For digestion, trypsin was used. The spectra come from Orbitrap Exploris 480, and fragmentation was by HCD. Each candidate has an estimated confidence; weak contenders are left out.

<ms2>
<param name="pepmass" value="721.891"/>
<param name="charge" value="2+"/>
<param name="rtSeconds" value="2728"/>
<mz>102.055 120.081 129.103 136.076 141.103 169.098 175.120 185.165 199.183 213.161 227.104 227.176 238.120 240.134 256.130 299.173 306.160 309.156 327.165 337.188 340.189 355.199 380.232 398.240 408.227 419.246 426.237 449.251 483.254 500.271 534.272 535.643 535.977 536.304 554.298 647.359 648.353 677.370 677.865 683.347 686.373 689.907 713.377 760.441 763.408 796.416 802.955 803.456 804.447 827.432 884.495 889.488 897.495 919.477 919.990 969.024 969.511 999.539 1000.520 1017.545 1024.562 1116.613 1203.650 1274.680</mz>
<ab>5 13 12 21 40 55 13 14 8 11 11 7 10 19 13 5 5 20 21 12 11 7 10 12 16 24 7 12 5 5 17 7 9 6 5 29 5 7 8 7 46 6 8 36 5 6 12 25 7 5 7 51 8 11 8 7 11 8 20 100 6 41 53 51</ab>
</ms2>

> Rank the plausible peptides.
APASVQEIIDLMR
Certainty: near certain, 99%
Lower-ranked matches: none close

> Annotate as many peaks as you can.
ion	m/z
y1	175.120
y2	306.160
y3	419.246
y4	534.272
y5	647.359
y6	760.441
y7	889.488
y8	1017.545
y9	1116.613
y10	1203.650
y11	1274.680
y12++	686.373
b2	169.098
b3	240.134
b4	327.165
b5	426.237
b6	554.298
b7	683.347
b8	796.416
y8-H2O	999.539
y8-NH3	1000.520
y8-H2O++	500.271
y12-H2O++	677.370
y12-NH3++	677.865
b4-H2O	309.156
b5-H2O	408.227
a2	141.103
a4	299.173
a5	398.240
prec-NH3++	713.377
internal II-CO	199.183
internal II	227.176
internal PAS-H2O	238.120
internal PAS	256.130
internal PASV	355.199
imm(E)	102.055

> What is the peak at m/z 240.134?
m/z: 240.134 | Ion: b3 | Description: the first 3 residues (APA), charge 1+

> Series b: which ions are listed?
b2, b3, b4, b5, b6, b7 and b8.

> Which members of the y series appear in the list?
y1, y2, y3, y4, y5, y6, y7, y8, y9, y10, y11 and y12.